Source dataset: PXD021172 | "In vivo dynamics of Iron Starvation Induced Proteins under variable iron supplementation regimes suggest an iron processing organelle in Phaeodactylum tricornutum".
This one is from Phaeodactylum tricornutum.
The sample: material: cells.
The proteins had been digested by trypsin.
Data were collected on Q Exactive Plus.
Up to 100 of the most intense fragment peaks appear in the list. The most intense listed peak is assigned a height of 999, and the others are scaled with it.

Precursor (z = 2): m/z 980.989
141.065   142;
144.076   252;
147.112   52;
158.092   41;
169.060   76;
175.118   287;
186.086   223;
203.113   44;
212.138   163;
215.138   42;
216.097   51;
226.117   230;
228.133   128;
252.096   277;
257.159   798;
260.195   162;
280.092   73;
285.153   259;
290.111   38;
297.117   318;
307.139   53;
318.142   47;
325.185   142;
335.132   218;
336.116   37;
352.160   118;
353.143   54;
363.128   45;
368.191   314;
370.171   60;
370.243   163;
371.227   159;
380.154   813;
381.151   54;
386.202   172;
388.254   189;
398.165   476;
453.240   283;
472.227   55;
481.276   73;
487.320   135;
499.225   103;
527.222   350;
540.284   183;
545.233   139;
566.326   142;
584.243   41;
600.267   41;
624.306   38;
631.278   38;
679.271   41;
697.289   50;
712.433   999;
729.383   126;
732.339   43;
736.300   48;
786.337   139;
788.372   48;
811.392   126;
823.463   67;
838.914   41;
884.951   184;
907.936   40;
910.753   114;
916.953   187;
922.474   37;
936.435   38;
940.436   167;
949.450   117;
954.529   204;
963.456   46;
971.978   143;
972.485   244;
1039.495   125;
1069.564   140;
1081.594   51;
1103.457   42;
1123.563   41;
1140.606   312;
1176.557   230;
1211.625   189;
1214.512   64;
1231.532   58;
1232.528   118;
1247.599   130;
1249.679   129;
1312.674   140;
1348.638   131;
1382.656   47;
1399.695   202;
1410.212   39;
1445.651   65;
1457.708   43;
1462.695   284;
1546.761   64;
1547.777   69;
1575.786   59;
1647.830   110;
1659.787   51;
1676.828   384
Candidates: {"(cam)-QQTFSTAADNQPQVQIK": "55%"}
Measured neutral mass: 1959.963 Da
Annotation: 147.11 is y1+, 158.09 is a1+, 186.09 is b1+, 260.20 is y2+, 297.12 is b2-NH3+, 325.19 is internal-PQV, 370.24 is y3-H2O+, 371.23 is y3-NH3+, 388.25 is y3+, 398.17 is b3-NH3+, 453.24 is internal-QPQV, 487.32 is y4+, 545.23 is b4-NH3+, 566.33 is internal-PQVQI, 631.28 is b5-H2O+, 712.43 is y6+, 732.34 is b6-H2O+, 823.46 is y7-NH3+, 954.53 is y8+, 971.98 is precursor-H2O++, 972.49 is precursor-NH3++, 1069.56 is y9+, 1103.46 is b10-H2O+, 1123.56 is y10-NH3+, 1140.61 is y10+, 1211.63 is y11+, 1231.53 is b11-H2O+, 1232.53 is b11-NH3+, 1312.67 is y12+, 1399.70 is y13+, 1546.76 is y14+, 1547.78 is y14+ 13C, 1647.83 is y15+